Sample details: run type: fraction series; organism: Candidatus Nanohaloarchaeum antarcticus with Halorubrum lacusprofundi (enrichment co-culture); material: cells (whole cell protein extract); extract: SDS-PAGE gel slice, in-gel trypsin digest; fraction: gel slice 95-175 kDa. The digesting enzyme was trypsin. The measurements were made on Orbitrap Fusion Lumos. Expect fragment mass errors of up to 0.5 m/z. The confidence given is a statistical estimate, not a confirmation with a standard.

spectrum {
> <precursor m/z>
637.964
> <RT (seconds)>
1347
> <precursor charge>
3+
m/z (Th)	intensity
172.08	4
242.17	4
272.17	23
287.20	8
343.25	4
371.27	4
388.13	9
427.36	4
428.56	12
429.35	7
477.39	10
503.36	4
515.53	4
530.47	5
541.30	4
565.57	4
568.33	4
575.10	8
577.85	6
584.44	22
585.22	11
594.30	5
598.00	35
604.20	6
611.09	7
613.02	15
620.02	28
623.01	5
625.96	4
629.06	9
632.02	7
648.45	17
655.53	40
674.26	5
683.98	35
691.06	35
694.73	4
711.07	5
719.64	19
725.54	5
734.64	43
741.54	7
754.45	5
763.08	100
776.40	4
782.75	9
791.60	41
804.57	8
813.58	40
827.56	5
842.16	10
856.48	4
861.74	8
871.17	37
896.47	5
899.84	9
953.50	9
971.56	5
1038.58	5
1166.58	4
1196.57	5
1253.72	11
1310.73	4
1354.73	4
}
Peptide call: [Carbamidomethyl]-GGDTGSAAAPVDDRSPEPR [fair, 65%]; GGD[Carbamidomethyl]TGSAAAPVDDRSPEPR [speculative, 10%]
The fragments leave the site open.
Measured neutral mass: 1910.870 Da
Ions assigned (first sequence): 172.08 [b_2], 272.17 [y_2], 287.20 [b_3], 388.13 [b_4], 428.56 [y_7(2+)], 568.33 [y_5-NH3], 584.44 [y_10(2+)], 620.02 [y_11(2+)], 655.53 [y_12(2+)], 674.26 [b_8], 691.06 [y_13(2+)], 734.64 [y_14(2+)], 741.54 [y_6], 763.08 [y_15(2+)], 813.58 [y_16(2+)], 842.16 [b_10], 856.48 [y_7], 871.17 [y_17(2+)], 899.84 [y_18(2+)], 953.50 [y_8-H2O], 971.56 [y_8]